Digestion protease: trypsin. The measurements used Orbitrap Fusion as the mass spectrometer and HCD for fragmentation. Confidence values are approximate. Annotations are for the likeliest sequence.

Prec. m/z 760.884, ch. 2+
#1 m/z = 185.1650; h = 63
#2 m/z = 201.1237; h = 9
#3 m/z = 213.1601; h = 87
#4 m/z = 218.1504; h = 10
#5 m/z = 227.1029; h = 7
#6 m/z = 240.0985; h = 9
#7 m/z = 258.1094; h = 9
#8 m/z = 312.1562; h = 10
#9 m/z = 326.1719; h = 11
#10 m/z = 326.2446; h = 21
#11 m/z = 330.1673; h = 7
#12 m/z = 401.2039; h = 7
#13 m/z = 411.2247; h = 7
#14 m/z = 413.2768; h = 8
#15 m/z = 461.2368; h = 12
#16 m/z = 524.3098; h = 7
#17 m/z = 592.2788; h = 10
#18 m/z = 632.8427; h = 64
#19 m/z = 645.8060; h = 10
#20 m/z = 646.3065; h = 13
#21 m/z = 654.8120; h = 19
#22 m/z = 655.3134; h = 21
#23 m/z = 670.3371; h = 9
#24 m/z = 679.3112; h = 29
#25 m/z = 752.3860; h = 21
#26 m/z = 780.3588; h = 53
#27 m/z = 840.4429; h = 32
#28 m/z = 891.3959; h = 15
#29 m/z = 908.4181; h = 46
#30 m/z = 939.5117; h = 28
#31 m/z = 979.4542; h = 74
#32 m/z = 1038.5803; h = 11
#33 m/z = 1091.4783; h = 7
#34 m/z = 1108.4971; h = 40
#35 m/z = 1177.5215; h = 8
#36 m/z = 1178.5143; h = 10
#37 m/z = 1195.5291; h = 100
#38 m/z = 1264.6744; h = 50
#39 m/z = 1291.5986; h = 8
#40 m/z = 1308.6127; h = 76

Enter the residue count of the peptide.
Length: 14 residues.

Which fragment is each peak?
218.1504 [y2]; 461.2368 [y4]; 592.2788 [y5]; 679.3112 [y6]; 780.3588 [y7]; 908.4181 [y8]; 979.4542 [y9]; 1108.4971 [y10]; 1195.5291 [y11]; 1308.6127 [y12]; 654.8120 [y12(2+)]; 213.1601 [b2]; 326.2446 [b3]; 413.2768 [b4]; 201.1237 [y2-NH3]; 330.1673 [y3-NH3]; 891.3959 [y8-NH3]; 1091.4783 [y10-NH3]; 1177.5215 [y11-H2O]; 1291.5986 [y12-NH3]; 645.8060 [y12-H2O(2+)]; 524.3098 [b5-H2O]; 185.1650 [a2]; 401.2039 [internal-LSEA]; 646.3065 [y12-H2O(2+) iso1]; 655.3134 [y12(2+) iso1]

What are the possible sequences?
LVLSEAQTSMNEAK (0.99)

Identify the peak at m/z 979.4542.
m/z 979.4542 is labelled y9, which refers to the last 9 residues (AQTSMNEAK), charge 1+.

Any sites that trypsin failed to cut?
It has none.